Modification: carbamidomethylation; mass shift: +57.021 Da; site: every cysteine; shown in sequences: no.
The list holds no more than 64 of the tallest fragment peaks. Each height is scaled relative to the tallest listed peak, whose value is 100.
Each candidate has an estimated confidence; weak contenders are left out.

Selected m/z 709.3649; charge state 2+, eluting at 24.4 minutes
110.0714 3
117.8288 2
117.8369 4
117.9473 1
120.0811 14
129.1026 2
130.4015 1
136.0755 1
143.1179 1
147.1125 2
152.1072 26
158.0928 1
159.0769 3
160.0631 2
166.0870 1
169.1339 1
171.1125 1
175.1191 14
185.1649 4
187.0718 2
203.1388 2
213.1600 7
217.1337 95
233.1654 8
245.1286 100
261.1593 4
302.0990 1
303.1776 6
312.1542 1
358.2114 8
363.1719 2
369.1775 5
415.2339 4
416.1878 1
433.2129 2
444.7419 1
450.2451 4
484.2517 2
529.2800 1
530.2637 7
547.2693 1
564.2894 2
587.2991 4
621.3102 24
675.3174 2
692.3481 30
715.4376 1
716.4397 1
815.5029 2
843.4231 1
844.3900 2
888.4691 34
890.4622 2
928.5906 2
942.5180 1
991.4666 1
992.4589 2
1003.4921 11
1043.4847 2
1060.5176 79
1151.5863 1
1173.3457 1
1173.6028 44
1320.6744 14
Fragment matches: 175.1191 -> y1 +R | 303.1776 -> y2 +Q | 450.2451 -> y3 +F | 564.2894 -> y4 +N | 621.3102 -> y5 +G | 692.3481 -> y6 +A | 888.4691 -> y7 +K[Crotonyl] | 444.7419 -> y7²⁺ | 1003.4921 -> y8 +D | 1060.5176 -> y9 +G | 1173.6028 -> y10 +I | 587.2991 -> y10²⁺ | 1320.6744 -> y11 +F | 245.1286 -> b2 +PF | 358.2114 -> b3 +I | 415.2339 -> b4 +G | 530.2637 -> b5 +D | 158.0928 -> y1-NH3 | 675.3174 -> y6-NH3 | 1043.4847 -> y9-NH3 | 217.1337 -> a2 | 143.1179 -> IG-CO internal | 171.1125 -> IG internal | 233.1654 -> FI-CO internal | 261.1593 -> FI internal | 312.1542 -> DK[Crotonyl] internal | 369.1775 -> GDK[Crotonyl] internal | 120.0811 -> imm(F)
Sequences that fit:
* PFIGDK[Crotonyl]AGNFQR (prob. 90%)
Formula: C65H96N18O18 | Mass error: +0.2 ppm | Matched intensity: 85% | Protein's organism: Escherichia coli | Measured neutral mass: 1416.715 Da | Order taken from the database: none

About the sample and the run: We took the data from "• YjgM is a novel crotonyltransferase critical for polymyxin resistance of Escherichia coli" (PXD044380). Species: Escherichia coli. The study asks whether lysine crotonylation occurs in Escherichia coli and how the crotonyltransferase YjgM affects polymyxin resistance through crotonylation of PmrA. Crotonylated peptides were enriched from whole-cell protein digests and analysed by LC-MS/MS. Only one wild-type run is deposited here. Conditions of this sample: material: whole-cell protein; genotype: wild type; extract: crotonyl-lysine peptide enrichment. The digestion used trypsin. Instrument = Q Exactive; fragmentation = HCD.